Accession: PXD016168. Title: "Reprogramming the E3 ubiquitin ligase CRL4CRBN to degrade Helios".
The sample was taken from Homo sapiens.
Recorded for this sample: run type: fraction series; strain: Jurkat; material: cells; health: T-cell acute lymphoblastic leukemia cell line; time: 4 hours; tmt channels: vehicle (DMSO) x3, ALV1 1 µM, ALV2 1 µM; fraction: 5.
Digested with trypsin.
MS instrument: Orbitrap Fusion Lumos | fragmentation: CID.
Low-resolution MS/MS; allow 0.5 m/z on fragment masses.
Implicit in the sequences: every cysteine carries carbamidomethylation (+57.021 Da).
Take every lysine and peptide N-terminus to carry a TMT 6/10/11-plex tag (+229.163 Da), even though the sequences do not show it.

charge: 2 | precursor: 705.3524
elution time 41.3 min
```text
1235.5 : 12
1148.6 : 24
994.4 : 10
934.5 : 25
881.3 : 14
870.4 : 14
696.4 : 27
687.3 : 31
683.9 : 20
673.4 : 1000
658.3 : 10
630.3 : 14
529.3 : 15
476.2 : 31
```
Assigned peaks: y4+ 529.3, y7+ 934.5, b2+ 476.2, b5+ 881.3, b6+ 994.4, b8+ 1235.5, precursor-H2O++ 696.4
Peptide: MDM(+15.99)EEIIQR [90%]
Molecular formula: C55[13C]4H101N14[15N]O20S2 | Mass error: +0.7 ppm | Matched intensity: 11% | Bond coverage: 4 of 8 | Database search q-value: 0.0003 | Protein: Polyadenylate-binding protein-interacting protein 1 (PAIP1, Q9H074) | Species: Homo sapiens | Measured neutral mass: 1408.690 Da | Order taken from the database: M1-D2, M3-E5, I7-Q8